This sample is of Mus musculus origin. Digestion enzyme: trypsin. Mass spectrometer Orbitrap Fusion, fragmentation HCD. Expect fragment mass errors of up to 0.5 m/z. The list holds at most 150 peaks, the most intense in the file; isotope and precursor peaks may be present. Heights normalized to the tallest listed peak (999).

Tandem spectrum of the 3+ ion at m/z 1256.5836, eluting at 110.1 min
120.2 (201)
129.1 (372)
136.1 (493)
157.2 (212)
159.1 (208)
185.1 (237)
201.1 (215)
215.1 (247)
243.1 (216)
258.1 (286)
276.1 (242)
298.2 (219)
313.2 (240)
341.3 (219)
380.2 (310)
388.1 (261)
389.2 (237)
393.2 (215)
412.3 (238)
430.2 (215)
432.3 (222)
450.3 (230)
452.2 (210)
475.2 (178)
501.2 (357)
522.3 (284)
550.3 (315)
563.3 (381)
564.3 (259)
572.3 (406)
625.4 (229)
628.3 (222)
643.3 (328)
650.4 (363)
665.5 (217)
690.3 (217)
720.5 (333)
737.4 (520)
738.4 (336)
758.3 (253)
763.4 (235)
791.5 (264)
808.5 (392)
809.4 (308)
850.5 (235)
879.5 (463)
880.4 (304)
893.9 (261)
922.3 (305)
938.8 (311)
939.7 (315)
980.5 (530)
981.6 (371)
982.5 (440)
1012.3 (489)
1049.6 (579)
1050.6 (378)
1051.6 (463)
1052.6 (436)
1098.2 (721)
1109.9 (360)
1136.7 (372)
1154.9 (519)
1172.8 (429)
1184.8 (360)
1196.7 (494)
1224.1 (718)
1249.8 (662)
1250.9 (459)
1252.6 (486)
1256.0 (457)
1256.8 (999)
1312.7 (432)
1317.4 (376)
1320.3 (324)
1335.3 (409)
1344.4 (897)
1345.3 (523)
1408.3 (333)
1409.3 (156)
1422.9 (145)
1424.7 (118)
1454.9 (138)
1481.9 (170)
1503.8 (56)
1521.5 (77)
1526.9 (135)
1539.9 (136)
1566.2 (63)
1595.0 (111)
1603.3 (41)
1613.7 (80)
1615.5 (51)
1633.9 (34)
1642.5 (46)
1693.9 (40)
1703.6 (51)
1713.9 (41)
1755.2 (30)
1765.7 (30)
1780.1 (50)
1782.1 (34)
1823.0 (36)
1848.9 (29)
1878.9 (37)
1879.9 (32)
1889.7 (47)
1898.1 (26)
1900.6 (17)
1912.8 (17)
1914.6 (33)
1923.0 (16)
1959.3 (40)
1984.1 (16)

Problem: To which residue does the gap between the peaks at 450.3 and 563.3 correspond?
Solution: Observed difference: 113.0. Matching residue: leucine or isoleucine (L/I). Residue mass: 113.1.

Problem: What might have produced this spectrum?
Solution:
#1 FSQSLQDFQFECIGDAETDDEISIAQSLKEFAR - 0.98

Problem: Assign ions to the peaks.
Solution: 1344.4 y24^2, 1098.2 y20^2, 1249.8 y11, 1049.6 y9, 1154.9 y21^2, 1012.3 y18^2, 563.3 b5, 1050.6 y9 13C, 650.4 y5, 1408.3 y25^2, 522.3 y4, 763.4 y6, 850.5 y7, 450.3 b4, 625.4 y11^2, 432.3 b4-H2O, 393.2 y3, 157.2 y1-H2O, 120.2 immonium F, 1481.9 y26^2, 1613.7 b14-NH3, 1703.6 y30^2, 1603.3 y28^2, 1823.0 y16